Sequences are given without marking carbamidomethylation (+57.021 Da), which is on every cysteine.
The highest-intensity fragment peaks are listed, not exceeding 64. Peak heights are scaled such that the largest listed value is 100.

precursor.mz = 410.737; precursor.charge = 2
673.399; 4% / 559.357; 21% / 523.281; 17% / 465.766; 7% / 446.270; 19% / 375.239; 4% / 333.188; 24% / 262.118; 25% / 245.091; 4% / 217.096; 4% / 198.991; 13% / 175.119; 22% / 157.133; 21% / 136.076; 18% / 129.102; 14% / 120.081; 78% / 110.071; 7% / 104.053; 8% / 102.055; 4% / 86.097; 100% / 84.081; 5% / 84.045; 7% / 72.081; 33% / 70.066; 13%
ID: FNLLASR
Estimated probability: 0.99
PTMs: none | Chemical formula: C37H61N11O10 | Protein match: Acetylornithine deacetylase (argE, Q88CJ5) | Position in protein: 58-64 | Neutral mass: 819.459 Da
Assignments: 86.10: immonium L/I, 120.08: immonium F, 175.12: y1, 245.09: b2-NH3, 262.12: b2, 333.19: y3, 446.27: y4, 559.36: y5, 673.40: y6

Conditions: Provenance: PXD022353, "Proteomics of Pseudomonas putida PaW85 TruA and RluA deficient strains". Origin (species): Pseudomonas putida KT2440. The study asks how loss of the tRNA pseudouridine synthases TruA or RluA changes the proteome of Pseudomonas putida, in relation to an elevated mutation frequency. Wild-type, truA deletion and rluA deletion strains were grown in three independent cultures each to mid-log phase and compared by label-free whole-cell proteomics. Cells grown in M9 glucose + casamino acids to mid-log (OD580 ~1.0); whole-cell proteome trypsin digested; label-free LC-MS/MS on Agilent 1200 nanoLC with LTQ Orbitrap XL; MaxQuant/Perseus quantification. Conditions of this sample: strain: PaW85 (KT2440 isogenic); material: whole cells; genotype: wild type; medium: M9 glucose + casamino acids; time: mid-log phase. Proteins were digested with trypsin. The instrument in this experiment was LTQ Orbitrap XL.